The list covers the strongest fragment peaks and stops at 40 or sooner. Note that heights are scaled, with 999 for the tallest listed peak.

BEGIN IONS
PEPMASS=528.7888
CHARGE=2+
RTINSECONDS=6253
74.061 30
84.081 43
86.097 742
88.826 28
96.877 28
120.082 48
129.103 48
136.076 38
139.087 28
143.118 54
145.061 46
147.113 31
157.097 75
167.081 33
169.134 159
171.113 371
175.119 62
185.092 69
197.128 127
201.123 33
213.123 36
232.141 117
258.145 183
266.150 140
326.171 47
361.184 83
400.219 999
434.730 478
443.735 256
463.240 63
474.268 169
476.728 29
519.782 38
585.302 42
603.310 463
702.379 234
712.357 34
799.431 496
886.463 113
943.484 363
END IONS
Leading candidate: IGSPVELEGR
Match probability: 99%
Next best: -
PTMs: none
Elemental formula: C45H77N13O16
Error: +1.8 ppm
Share of listed intensity explained: 91%
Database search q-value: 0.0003
Order not shown by the fragments: none
Assigned peaks: 175.119 y1; 232.141 y2; 361.184 y3; 474.268 y4; 603.310 y5; 702.379 y6; 799.431 y7; 400.219 y7 2+; 886.463 y8; 443.735 y8 2+; 943.484 y9; 171.113 b2; 258.145 b3; 585.302 y5-H2O; 434.730 y8-H2O 2+; 463.240 y9-H2O 2+; 143.118 a2; 519.782 precursor-H2O 2+; 145.061 GS internal; 157.097 SP-CO internal; 167.081 SP-H2O internal; 169.134 PV-CO internal; 185.092 SP internal; 197.128 PV internal; 326.171 PVE internal; 86.097 imm. L/I

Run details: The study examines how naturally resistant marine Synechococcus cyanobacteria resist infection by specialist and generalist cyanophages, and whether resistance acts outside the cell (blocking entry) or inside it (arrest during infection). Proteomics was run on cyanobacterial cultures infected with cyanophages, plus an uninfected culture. Recorded for this sample: organism: Synechococcus; treatment: cyanophage infection. The proteins were cleaved with trypsin. For these measurements the instrument was Q Exactive and fragmentation was done by HCD.